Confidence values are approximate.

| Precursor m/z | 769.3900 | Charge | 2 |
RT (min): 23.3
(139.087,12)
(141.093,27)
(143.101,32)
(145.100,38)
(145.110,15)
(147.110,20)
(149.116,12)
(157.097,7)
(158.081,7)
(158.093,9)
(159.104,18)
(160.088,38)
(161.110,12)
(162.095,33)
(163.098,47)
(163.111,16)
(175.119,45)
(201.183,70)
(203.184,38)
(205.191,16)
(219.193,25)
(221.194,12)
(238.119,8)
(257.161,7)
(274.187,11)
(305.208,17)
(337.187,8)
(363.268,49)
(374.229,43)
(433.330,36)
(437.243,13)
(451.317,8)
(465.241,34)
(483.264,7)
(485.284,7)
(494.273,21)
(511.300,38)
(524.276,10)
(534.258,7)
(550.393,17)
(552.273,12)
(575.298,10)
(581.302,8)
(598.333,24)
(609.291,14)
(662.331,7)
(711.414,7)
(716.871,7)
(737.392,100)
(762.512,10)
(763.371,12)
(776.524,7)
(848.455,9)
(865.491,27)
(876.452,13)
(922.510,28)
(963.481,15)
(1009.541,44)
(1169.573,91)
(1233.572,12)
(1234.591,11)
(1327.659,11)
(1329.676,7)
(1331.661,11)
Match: [iTRAQ8plex]-C[Carbamidomethyl]SGPGLSPGM[Oxidation]VR
Confidence in the match: probable
Error: -2.7 ppm
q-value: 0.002
Species: Homo sapiens
Ion assignments:
- 175.119: y1
- 274.187: y2
- 575.298: y5
- 662.331: y6
- 465.241: b1
- 552.273: b2
- 609.291: b3
- 763.371: b5
- 876.452: b6
- 963.481: b7
- 158.093: y1-17
- 257.161: y2-17
- 511.300: y5-64
- 598.333: y6-64
- 711.414: y7-64
- 865.491: y9-64
- 922.510: y10-64
- 1009.541: y11-64
- 534.258: b2-18
- 437.243: a1
- 524.276: a2
- 581.302: a3
- 848.455: a6
- 737.392: p-64^2

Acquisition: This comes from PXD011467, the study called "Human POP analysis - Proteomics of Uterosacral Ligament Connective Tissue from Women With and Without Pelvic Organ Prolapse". The specimen is from Homo sapiens. The sample: material: uterosacral ligament connective tissue. Cleavage enzyme: trypsin. Measurements were performed with Q Exactive as the instrument.